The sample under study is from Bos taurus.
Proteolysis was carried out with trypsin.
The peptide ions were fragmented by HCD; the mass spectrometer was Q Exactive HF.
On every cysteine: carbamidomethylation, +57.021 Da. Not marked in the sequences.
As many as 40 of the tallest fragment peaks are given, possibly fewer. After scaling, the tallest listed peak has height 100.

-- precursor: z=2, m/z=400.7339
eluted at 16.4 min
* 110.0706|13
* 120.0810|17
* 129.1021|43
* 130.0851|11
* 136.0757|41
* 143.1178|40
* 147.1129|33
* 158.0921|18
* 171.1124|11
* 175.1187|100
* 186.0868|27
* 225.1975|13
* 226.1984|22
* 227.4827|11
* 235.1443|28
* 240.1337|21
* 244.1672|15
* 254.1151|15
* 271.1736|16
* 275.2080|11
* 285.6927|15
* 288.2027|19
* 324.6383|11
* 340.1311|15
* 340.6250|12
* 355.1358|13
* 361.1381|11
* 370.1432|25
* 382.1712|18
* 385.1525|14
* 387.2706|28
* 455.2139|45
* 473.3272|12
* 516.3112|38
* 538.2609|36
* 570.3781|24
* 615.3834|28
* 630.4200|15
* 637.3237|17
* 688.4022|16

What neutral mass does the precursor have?
The neutral mass is 799.453 Da, from (m/z − 1.00728) × 2.

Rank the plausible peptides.
* ANVEVLR | very strong, 99%

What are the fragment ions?
175.1187 = y1, 516.3112 = y4, 615.3834 = y5, 387.2706 = y3, 186.0868 = b2, 288.2027 = y2, 158.0921 = a2, 271.1736 = y2-NH3

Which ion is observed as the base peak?
The ion observed at m/z 175.1187 is y1. It represents the last residue (R), charge 1+.

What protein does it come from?
Desmoglein 2 (DSG2, A0AAA9RYG1), residues 367 to 373.

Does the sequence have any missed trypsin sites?
Missed cleavages: none.

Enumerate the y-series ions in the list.
y1, y2, y3, y4 and y5.